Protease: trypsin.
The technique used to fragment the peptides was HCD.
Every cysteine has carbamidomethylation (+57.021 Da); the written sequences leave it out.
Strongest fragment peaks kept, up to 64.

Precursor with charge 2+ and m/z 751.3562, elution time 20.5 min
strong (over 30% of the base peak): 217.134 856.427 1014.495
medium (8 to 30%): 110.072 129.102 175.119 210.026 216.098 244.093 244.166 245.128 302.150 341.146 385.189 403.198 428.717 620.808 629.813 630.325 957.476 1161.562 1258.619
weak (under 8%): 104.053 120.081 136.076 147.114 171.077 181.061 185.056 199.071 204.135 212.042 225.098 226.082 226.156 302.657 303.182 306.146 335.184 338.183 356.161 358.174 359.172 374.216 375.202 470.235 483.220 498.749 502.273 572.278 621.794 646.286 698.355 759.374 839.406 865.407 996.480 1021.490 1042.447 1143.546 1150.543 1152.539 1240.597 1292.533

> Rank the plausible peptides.
NEPFGTPEQQAQR (very strong, 99%)

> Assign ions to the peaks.
| m/z | ion |
|---|---|
| 175.119 | y1 +R |
| 374.216 | y3 +AQ |
| 502.273 | y4 +Q |
| 759.374 | y6 +EQ |
| 856.427 | y7 +P |
| 428.717 | y7++ |
| 957.476 | y8 +T |
| 1014.495 | y9 +G |
| 1161.562 | y10 +F |
| 1258.619 | y11 +P |
| 629.813 | y11++ |
| 244.093 | b2 +NE |
| 341.146 | b3 +P |
| 646.286 | b6 +FGT |
| 839.406 | y7-NH3 |
| 470.235 | y8-H2O++ |
| 996.480 | y9-H2O |
| 498.749 | y9-H2O++ |
| 1143.546 | y10-H2O |
| 572.278 | y10-H2O++ |
| 1240.597 | y11-H2O |
| 620.808 | y11-H2O++ |
| 226.082 | b2-H2O |
| 216.098 | a2 |
| 217.134 | int(PF-CO) |
| 245.128 | int(PF) |
| 302.150 | int(PFG) |
| 306.146 | int(FGT) |
| 403.198 | int(PFGT) |
| 483.220 | int(PEQQ) |
| 120.081 | imm. F |

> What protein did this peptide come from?
Protein kinase C and casein kinase substrate in (EmuJ_001090800, A0A068YEH2), residues 177 to 189.

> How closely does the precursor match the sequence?
Using the theoretical m/z of 751.3551, one obtains an error of +1.4 ppm.